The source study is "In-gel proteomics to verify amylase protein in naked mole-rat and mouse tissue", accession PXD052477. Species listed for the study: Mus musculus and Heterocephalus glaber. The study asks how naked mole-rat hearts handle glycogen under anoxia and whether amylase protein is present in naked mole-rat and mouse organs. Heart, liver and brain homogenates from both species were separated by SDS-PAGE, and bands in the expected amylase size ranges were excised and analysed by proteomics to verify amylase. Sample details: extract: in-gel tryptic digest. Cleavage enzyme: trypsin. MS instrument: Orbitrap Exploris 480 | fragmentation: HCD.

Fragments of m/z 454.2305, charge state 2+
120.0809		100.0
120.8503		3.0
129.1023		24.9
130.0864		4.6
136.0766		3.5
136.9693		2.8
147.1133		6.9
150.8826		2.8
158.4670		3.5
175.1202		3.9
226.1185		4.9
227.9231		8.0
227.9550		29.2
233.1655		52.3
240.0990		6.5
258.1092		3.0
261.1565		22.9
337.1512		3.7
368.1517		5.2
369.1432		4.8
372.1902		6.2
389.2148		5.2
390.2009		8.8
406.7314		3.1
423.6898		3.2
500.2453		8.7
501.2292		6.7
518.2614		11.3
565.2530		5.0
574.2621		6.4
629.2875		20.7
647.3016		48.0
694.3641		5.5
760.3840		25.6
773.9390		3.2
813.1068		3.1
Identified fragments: 120.08 = immonium F, 129.10 = y1-H2O, 130.09 = y1-NH3, 147.11 = y1, 233.17 = a2, 240.10 = EQ-H2O internal, 258.11 = EQ internal, 261.16 = b2, 372.19 = b3-H2O, 390.20 = b3, 500.25 = b4-H2O, 501.23 = b4-NH3, 518.26 = b4, 629.29 = b5-NH3, 647.30 = y5, 760.38 = y6
Rank 1: FLEQQDK
Reliability: very high
Modified residues: none; Calculated monoisotopic mass: 906.4447 Da; Precursor error: +1.9 ppm; Species: Heterocephalus glaber; Measured neutral mass: 906.446 Da